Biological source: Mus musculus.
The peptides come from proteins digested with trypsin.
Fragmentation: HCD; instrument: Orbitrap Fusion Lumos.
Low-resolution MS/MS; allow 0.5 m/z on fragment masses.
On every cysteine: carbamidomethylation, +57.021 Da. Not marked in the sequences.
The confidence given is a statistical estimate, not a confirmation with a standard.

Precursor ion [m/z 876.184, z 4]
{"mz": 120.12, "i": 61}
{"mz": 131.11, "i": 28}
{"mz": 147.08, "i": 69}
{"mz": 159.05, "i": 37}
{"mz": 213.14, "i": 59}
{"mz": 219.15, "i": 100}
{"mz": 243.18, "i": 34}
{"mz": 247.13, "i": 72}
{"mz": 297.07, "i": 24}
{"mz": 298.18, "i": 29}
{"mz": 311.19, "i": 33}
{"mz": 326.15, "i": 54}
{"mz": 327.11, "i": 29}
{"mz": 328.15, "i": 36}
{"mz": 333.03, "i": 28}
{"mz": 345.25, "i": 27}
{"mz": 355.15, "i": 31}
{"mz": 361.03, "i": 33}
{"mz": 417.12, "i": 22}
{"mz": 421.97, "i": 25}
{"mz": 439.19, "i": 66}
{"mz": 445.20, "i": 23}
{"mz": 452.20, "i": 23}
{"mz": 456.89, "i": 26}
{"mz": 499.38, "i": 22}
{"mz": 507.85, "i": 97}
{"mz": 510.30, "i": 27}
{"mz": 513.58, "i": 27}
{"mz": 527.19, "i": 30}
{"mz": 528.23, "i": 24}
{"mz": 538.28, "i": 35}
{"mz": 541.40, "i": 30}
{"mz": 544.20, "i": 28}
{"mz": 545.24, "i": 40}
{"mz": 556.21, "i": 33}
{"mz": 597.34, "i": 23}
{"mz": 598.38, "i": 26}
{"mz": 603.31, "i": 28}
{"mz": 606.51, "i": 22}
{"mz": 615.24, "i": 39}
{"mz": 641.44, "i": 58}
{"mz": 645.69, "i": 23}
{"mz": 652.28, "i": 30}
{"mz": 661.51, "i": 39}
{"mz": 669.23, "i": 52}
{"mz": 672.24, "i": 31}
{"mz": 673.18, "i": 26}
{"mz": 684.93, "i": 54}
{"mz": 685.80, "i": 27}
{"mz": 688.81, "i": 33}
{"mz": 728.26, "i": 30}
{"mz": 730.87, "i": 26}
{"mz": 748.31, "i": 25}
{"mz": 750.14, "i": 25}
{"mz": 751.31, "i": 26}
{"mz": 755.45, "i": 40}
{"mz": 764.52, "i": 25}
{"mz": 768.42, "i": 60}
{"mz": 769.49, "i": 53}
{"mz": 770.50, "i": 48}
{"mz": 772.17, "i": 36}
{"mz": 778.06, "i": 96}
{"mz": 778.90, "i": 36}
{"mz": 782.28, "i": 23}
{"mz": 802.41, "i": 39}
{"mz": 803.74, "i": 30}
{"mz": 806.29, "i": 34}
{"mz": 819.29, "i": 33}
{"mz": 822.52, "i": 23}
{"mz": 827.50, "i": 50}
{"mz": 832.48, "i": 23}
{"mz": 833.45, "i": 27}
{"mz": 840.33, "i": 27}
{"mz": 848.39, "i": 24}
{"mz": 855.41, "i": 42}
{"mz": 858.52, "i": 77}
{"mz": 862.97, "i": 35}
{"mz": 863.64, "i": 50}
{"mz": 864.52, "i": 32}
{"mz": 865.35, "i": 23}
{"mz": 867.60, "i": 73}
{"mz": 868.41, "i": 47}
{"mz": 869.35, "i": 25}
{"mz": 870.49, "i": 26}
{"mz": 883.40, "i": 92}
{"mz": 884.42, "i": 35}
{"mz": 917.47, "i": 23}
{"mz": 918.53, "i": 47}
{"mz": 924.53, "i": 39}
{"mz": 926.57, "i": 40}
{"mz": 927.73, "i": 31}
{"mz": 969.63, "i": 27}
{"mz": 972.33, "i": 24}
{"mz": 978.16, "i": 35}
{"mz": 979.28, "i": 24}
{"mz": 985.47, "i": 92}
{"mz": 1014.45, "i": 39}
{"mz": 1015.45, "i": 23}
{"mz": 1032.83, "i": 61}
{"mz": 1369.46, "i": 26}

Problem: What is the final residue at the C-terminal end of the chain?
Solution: Arginine, written R.

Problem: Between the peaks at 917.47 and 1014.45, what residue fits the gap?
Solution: The spacing comes out at 96.98. That corresponds to proline (P), residue mass 97.05.

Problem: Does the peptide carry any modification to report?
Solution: No reportable modification.

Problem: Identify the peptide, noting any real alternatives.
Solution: {"ASEGQAAGPPIAGQEALTQGLWSGPLPGLTSHCSR": "99%"}

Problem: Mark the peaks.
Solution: 615.24 (b7), 1014.45 (y9), 672.24 (b8), 652.28 (y18+++), 527.19 (b6-NH3), 131.11 (a2), 544.20 (b6), 345.25 (b4), 1369.46 (b29-H2O++), 751.31 (b9-H2O), 848.39 (b10-H2O), 917.47 (y8), 1015.45 (y9 isotope), 445.20 (a5), 597.34 (b7-H2O)

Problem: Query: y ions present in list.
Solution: y8, y9 and y18.

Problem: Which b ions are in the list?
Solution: b4, b6, b7 and b8.